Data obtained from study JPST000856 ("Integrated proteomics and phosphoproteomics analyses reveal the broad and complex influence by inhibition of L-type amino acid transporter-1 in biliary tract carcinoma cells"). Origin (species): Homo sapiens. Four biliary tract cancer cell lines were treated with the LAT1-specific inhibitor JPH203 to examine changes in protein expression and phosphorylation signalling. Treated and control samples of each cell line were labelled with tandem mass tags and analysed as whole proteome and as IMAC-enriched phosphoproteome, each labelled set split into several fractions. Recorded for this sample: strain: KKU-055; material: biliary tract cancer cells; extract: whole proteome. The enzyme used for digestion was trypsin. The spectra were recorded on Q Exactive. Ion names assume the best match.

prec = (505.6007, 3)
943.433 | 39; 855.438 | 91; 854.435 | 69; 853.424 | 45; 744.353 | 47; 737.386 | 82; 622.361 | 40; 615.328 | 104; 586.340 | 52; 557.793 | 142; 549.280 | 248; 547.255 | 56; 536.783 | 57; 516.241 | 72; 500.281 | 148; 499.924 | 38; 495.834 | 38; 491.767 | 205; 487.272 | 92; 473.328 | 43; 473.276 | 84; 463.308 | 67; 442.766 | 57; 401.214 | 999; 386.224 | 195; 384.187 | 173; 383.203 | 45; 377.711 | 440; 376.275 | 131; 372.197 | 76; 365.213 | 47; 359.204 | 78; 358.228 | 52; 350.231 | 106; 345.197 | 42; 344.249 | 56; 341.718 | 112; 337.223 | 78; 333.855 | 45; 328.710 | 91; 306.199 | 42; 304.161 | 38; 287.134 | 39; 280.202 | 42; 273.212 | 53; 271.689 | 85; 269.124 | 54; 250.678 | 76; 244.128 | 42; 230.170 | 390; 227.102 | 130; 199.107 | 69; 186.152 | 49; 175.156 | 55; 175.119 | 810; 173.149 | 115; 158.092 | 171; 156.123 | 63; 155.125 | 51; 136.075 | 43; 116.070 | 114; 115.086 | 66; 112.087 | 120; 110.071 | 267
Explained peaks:
112.087 immonium R-NH3
158.092 y1-NH3
175.119 y1
199.107 internal PE-CO
227.102 internal PE
230.170 tag ion
271.689 b2²⁺
287.134 y2-NH3
304.161 y2
328.710 b3²⁺
377.711 b4-NH3²⁺
383.203 y3-H2O
384.187 y3-NH3
386.224 b4²⁺
401.214 y3
442.766 b5²⁺
491.767 b6-NH3²⁺
499.924 p-NH3³⁺
500.281 b6²⁺
516.241 y4
549.280 b7-NH3²⁺
557.793 b7²⁺
744.353 y6
Top candidate: (tmt)-RRNDLDDPER - confident
Modifications: a TMT 6/10/11-plex tag on the N-terminus; Precursor error: +0.2 ppm; Bond coverage: 8 of 9; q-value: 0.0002; Species: Homo sapiens; Order not fixed by the main ion series: R1-R2